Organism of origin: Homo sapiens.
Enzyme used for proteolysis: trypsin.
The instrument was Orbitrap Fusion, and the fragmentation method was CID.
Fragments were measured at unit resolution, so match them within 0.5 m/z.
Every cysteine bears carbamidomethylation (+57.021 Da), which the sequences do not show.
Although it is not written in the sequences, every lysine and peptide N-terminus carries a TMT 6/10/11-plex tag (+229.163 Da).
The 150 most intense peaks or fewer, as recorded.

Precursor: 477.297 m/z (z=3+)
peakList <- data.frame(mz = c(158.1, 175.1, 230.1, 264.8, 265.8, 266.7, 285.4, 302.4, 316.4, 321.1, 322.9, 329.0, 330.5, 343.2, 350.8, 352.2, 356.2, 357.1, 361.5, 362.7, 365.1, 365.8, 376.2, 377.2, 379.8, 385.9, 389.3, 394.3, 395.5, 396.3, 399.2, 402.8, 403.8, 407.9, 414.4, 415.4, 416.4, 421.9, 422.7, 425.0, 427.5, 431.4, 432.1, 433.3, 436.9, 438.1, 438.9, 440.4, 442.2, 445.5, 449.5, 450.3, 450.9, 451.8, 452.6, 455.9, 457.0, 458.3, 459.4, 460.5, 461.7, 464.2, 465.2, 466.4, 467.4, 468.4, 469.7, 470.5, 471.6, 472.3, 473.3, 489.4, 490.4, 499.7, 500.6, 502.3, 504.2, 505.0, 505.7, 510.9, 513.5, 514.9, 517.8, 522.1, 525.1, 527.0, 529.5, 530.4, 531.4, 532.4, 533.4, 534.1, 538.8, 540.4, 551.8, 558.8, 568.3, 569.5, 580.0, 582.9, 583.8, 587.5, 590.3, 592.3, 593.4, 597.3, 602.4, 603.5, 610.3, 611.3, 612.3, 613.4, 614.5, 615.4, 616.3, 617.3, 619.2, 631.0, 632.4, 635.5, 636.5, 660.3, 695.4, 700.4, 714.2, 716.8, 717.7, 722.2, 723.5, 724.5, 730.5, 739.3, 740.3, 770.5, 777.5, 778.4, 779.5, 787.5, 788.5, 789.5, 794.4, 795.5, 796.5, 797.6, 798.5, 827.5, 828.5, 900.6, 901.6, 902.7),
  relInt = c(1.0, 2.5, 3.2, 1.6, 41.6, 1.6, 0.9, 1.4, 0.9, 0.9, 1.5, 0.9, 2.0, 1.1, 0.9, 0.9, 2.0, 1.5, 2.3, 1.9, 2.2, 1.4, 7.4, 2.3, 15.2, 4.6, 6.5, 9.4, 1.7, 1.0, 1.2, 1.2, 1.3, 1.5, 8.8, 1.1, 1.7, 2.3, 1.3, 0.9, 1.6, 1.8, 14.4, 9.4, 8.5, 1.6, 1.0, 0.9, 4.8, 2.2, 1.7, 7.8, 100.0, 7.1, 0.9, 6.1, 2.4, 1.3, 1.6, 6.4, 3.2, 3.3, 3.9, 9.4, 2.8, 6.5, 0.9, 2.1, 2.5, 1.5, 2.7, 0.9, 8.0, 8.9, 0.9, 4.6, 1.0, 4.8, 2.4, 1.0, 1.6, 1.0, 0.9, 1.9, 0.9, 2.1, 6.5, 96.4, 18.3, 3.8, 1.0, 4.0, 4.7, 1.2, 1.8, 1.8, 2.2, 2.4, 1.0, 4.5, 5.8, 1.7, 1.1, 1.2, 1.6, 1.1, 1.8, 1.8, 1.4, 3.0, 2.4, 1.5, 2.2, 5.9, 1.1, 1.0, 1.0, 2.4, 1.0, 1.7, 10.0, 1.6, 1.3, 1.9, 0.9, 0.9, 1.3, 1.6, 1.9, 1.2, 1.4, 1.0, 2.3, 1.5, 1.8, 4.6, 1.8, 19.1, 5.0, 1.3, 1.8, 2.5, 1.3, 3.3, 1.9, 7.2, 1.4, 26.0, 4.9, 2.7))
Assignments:
ion	m/z
b7++	450.9
y3	530.4
y3++	265.8
b7	900.6
b6	787.5
y3 isotope	531.4
y2	433.3
b6++	394.3
b8++	499.7
y1	376.2
b6 isotope	788.5
b7 isotope	901.6
y1 isotope	377.2
Ranked matches:
1. GTTIQGLPGK, 99%
Modifications: only the fixed ones; Calculated monoisotopic mass: 1428.8706 Da; Share of listed intensity explained: 49%; Stretches of unproven order: G1-G6